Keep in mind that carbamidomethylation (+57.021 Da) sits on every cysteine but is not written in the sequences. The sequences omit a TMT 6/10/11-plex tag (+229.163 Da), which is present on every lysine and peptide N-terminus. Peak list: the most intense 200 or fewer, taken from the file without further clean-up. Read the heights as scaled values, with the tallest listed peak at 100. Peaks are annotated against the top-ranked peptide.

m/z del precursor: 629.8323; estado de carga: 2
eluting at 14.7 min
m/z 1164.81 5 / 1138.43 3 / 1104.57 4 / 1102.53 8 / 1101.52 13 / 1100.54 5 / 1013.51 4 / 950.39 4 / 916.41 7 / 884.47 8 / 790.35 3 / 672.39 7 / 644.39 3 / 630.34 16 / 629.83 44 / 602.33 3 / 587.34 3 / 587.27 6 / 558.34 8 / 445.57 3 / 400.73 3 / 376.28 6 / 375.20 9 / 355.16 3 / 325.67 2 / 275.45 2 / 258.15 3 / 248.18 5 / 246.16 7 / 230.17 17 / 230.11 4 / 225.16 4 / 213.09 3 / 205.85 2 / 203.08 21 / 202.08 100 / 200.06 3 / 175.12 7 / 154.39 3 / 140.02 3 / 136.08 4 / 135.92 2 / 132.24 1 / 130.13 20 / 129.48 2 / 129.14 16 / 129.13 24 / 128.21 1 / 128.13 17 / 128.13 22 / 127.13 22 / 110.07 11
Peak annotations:
* 175.12 = y1 +R
* 246.16 = y2 +A
* 375.20 = y3 +E
* 916.41 = y8
* 558.34 = b3 +LTN
* 672.39 = b4 +N
* 884.47 = b6 +PD
* 1013.51 = b7 +E
* 644.39 = a4
* 629.83 = precursor^2
* 230.17 = intact tag
* 127.13 = reporter
* 128.13 = reporter
* 128.13 = reporter
* 129.13 = reporter
* 129.14 = reporter
* 130.13 = reporter
* 630.34 = precursor^2 M+1
Interpretation: LTNNPDEAR
How sure: near certain
Next best: n/a
Modifications: only the fixed ones
Formula: C49[13C]4H88N15[15N]O19
Theoretical neutral mass: 1257.6516 Da
Mass error: -1.2 ppm
Explained intensity: 51%
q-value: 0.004
Protein match: MvdD family ATP-grasp ribosomal peptide maturase (EU348_03705, A0A411DIW1)
Neutral mass: 1257.650 Da
Peptide ends: one end was not made by the enzyme

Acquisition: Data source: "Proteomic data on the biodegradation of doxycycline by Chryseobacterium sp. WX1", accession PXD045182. Organism: Chryseobacterium sp. P567. Sample conditions: strain: WX1; material: cells; time: 24 h; medium: doxycycline degradation medium. Digest: trypsin. MS2 spectra: HCD, acquired on Orbitrap Exploris 480.